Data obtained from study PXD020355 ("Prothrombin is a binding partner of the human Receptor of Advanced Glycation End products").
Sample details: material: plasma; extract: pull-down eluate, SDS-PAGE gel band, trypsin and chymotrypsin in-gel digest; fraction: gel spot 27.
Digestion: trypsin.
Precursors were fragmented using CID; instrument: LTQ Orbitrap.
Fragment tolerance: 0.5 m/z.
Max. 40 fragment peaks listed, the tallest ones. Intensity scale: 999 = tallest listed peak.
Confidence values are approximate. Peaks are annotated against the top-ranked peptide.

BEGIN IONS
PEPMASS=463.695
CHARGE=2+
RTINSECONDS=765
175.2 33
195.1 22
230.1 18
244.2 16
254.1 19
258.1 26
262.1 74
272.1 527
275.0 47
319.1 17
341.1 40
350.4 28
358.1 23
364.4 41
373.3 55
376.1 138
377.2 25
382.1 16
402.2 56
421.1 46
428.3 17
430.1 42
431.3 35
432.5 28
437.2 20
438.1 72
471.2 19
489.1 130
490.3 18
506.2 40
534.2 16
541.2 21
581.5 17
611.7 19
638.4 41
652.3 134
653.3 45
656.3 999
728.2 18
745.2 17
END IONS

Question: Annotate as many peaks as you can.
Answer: y(2) +HY 319.1, y(3) +G 376.1, y(4) +L 489.1, y(5) +Y 652.3, b(2) +C[Carbamidomethyl]N 275.0, b(3) +Y 438.1, b(6) +LGH 745.2, y(3)-H2O 358.1, b(2)-NH3 258.1, b(3)-NH3 421.1, y(3)+i 377.2, y(4)+i 490.3, y(5)+i 653.3

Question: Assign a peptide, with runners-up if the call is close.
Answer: C[Carbamidomethyl]NYLGHY - 99%

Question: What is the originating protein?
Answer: Thrombospondin-1 (THBS1, P07996), residues 663 to 669.